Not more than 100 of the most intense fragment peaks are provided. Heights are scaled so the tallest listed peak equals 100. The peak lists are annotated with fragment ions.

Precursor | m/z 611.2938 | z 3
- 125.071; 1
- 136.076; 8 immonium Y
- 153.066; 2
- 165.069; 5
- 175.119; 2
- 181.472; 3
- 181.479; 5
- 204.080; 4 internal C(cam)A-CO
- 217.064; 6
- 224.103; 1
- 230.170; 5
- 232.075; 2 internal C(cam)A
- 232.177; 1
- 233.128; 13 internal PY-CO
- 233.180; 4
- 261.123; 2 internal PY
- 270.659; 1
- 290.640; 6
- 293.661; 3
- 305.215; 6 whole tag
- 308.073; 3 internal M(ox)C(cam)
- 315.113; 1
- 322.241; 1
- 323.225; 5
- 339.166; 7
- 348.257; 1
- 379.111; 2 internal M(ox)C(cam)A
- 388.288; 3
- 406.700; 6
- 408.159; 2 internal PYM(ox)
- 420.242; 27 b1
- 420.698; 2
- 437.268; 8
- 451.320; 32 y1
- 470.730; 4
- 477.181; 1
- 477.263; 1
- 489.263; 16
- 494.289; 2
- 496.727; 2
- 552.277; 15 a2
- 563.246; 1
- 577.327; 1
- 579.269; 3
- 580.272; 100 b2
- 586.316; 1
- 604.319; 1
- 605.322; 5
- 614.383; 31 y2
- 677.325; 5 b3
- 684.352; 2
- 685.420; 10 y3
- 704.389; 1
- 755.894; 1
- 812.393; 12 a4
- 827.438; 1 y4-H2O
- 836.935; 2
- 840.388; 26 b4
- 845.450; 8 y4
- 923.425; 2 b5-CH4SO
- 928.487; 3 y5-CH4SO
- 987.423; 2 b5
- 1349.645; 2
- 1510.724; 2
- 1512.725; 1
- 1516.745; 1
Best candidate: (tmtpro)-DC(cam)PYM(ox)C(cam)AYK(tmtpro) 0.99
Molecular formula: C67[13C]14H124N14[15N]4O23S3; Explained intensity: 71%; Backbone bonds with an ion: 8 of 8; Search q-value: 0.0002; Measured neutral mass: 1830.860 Da; Stretches of unproven order: none

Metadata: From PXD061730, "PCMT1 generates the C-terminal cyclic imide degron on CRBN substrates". Species in the dataset: Homo sapiens and Mus musculus. Recorded for this sample: run type: fraction series; material: hippocampus; tmt channels: wild type and Crbn knockout mice (4 each); fraction: 10. Cleavage enzyme: trypsin. Instrument: Orbitrap Eclipse (fragmentation by HCD).